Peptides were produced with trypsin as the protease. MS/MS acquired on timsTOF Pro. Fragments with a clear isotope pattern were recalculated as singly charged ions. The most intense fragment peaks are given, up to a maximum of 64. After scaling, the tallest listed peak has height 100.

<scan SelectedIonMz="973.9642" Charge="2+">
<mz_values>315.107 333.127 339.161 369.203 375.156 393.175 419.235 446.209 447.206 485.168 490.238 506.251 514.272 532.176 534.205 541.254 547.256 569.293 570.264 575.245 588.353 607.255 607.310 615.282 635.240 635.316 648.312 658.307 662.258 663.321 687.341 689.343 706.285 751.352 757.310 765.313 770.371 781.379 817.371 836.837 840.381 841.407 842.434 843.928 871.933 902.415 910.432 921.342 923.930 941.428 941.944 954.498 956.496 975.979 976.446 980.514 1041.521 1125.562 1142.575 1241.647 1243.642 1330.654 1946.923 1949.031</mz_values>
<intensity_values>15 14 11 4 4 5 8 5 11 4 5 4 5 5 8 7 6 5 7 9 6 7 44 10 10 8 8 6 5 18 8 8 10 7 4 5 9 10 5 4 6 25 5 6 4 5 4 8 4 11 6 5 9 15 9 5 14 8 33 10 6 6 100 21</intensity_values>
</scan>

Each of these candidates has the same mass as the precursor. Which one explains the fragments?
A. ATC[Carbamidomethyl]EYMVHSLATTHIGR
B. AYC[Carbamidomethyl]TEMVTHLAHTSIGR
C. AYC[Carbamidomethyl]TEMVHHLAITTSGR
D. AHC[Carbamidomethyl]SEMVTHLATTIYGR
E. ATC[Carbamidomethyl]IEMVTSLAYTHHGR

Answer: E

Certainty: near certain, 99%
Ions assigned:
315.107  b3-H2O
333.127  b3
369.203  y3
446.209  b4
506.251  y4
534.205  internal C[Carbamidomethyl]IEM
547.256  a5
575.245  b5
607.310  y5
706.285  b6
751.352  y13^2
770.371  y6
841.407  y7
954.498  y8
1041.521  y9
1125.562  y10-NH3
1142.575  y10
1241.647  y11
1946.923  precursor